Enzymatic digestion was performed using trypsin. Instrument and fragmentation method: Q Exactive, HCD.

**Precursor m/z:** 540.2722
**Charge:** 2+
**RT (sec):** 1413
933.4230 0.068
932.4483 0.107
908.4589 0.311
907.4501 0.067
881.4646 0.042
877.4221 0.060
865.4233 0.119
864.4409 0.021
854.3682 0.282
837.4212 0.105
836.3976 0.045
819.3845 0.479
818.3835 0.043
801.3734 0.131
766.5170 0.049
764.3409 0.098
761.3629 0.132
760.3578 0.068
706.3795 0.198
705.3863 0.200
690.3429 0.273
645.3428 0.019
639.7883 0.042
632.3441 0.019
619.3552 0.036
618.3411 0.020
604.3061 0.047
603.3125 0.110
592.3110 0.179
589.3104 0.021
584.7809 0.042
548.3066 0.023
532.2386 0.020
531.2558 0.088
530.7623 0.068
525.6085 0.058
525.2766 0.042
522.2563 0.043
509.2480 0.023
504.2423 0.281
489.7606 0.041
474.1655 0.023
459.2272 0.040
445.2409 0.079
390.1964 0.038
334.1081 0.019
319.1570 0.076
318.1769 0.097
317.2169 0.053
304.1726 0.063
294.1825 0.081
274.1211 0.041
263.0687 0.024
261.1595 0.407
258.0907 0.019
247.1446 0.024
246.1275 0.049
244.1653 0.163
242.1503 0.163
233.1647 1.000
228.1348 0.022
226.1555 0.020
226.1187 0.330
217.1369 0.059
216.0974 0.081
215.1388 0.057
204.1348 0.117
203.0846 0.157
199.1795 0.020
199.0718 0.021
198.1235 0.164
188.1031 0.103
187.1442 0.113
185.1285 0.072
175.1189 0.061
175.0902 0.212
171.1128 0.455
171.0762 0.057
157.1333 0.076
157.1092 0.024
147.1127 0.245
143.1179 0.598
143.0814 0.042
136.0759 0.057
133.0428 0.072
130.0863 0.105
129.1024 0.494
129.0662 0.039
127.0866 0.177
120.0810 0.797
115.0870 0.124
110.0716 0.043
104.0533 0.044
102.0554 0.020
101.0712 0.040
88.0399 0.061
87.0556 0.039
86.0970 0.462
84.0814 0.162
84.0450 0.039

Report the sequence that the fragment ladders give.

The precursor ion (m/z 540.2722, charge 2+) has a neutral mass of 1078.530 Da.

For the y series, read from the C-terminus and start from water plus a proton (19.018):
y1 147.1127: +128.0949 = K
y2 204.1348: +57.0221 = G
y3 319.1570: +115.0222 = D
y5 504.2423: +185.0853 = a gap that may be A + N, or G + Q (this step gives no order)
y6 603.3125: +99.0702 = V
y7 690.3429: +87.0304 = S
y8 819.3845: +129.0416 = E
Between the last y ion and the whole peptide (MH+): 260.15 = a gap that may be F + L/I (this step gives no order)

b ions in order from the N-terminus, measured from a proton (1.007):
b2 261.1595: +260.1522 = a gap that may be F + L/I (this step gives no order)
b3 390.1964: +129.0369 = E
b 933.4230: +543.2266 = unidentified residues
Interval from the last b ion to the full peptide (MH+ less H2O): 128.10 = K

Together the steps give <260.1522>ESV<185.0853>DGK, with each open stretch written as its mass.

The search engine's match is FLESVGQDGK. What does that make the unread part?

260.1522: FL, 260.152 by calculation
185.0853: GQ, 185.080 by calculation
Its calculated mass is 1078.529 Da, and the precursor gives 1078.530.

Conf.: almost certain
Fragment annotation:
- E-H2O immonium, 84.0450
- K-NH3 immonium, 84.0814
- L/I immonium, 86.0970
- D immonium, 88.0399
- Q immonium, 101.0712
- E immonium, 102.0554
- F immonium, 120.0810
- y1-H2O, 129.1024
- y1-NH3, 130.0863
- y1, 147.1127
- y2, 204.1348
- a2, 233.1647
- b2, 261.1595
- y3, 319.1570
- b3, 390.1964
- b4-H2O, 459.2272
- y5, 504.2423
- y6, 603.3125
- y7, 690.3429
- y8-H2O, 801.3734
- y8, 819.3845
- b9, 933.4230